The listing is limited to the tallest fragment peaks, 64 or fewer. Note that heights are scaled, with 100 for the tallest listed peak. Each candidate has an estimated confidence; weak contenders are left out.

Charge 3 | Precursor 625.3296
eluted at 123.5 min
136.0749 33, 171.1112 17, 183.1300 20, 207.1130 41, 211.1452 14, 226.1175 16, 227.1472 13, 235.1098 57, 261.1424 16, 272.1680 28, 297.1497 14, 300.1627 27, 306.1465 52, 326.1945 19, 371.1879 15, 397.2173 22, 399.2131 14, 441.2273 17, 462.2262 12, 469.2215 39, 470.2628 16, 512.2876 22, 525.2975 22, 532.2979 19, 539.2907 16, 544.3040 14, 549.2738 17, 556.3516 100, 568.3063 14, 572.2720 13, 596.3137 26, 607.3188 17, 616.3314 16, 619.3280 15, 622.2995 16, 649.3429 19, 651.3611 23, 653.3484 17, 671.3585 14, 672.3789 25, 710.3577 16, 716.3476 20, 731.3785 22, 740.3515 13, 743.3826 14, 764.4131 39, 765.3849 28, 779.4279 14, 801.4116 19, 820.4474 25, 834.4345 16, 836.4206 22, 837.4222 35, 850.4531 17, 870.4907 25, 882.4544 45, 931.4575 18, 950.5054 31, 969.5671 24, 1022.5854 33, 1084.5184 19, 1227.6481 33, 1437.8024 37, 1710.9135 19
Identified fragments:
y5: 556.3516
y8 +AKD: 870.4907
y9 +V: 969.5671
y11 +EE: 1227.6481
y13 +PI: 1437.8024
y15 2+ +AM: 820.4474
y16 +A: 1710.9135
b2 +YA: 235.1098
b3 +A: 306.1465
a2: 207.1130
p-H2O 3+: 619.3280
immonium Y: 136.0749
ID: YAAMPIEEVAKDPQALK - 99%
Formula: C84H136N20O26S; Mass error: +0.8 ppm; Share of listed intensity explained: 31%; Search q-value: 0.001

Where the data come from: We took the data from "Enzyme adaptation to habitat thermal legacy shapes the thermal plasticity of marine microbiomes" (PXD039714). Native proteomes of marine sediment microbial communities from sites along a latitudinal temperature gradient were analysed by shotgun proteomics. The study asks whether enzyme thermal adaptation to habitat temperature (mean annual temperature and variability) explains microbiome thermal plasticity. Sample conditions: organism: marine sediment microbial community; material: marine sediment proteome. The protease here was trypsin. The instrument used was TripleTOF 5600.